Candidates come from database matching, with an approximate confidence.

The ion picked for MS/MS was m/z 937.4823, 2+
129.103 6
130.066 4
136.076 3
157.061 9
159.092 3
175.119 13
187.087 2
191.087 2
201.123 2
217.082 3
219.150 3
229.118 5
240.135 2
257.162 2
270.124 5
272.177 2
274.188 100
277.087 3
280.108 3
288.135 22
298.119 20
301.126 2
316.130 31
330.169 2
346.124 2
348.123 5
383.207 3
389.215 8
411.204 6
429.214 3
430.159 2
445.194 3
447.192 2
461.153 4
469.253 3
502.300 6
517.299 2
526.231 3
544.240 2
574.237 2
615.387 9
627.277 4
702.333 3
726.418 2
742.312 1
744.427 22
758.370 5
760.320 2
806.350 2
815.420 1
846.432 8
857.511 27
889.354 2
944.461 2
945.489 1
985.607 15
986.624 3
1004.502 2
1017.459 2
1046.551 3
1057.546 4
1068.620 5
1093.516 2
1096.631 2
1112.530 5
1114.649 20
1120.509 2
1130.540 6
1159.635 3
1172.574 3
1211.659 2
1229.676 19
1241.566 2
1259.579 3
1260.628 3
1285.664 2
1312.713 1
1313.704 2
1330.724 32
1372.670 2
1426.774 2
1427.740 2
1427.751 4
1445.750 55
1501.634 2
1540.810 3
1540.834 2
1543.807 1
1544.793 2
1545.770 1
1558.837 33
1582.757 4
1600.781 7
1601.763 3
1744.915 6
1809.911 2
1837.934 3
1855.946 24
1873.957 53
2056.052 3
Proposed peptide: EWIDTDEKIEIIDVR (prob. 99%)
Elemental formula: C83H132N20O29
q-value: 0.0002
Protein: Adenylyltransferase/sulfurtransferase MoeZ (moeZ, A0ABY3Z0B4)
Organism: Streptomyces rimosus
Stretches of unproven order: none
Fragment annotation: 175.119 = y1, 274.188 = y2, 389.215 = y3, 502.300 = y4, 615.387 = y5, 744.427 = y6, 857.511 = y7, 985.607 = y8, 1114.649 = y9, 1229.676 = y10, 1330.724 = y11, 1445.750 = y12, 1558.837 = y13, 1744.915 = y14, 316.130 = b2, 429.214 = b3, 544.240 = b4, 760.320 = b6, 889.354 = b7, 1017.459 = b8, 1130.540 = b9, 1259.579 = b10, 1372.670 = b11, 1600.781 = b13, 257.162 = y2-NH3, 726.418 = y6-H2O, 1096.631 = y9-H2O, 1211.659 = y10-H2O, 1312.713 = y11-H2O, 1313.704 = y11-NH3, 1427.740 = y12-H2O, 298.119 = b2-H2O, 411.204 = b3-H2O, 526.231 = b4-H2O, 627.277 = b5-H2O, 742.312 = b6-H2O, 1112.530 = b9-H2O, 1241.566 = b10-H2O, 1582.757 = b13-H2O, 288.135 = a2, 1873.957 = precursor, 201.123 = int ID-CO, 217.082 = int DT, 229.118 = int ID, 330.169 = int IDT, 346.124 = int TDE, 445.194 = int IDTD, 461.153 = int DTDE, 159.092 = immonium W

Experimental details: The sample material stems from Streptomyces rimosus subsp. rimosus. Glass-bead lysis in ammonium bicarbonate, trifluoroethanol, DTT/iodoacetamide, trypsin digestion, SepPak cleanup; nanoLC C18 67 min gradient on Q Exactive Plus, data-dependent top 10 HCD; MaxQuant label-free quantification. Recorded for this sample: material: cells. The sample was digested using trypsin. Peaks come from MaxQuant's processed lists, in which most multiply charged fragments are given as 1+.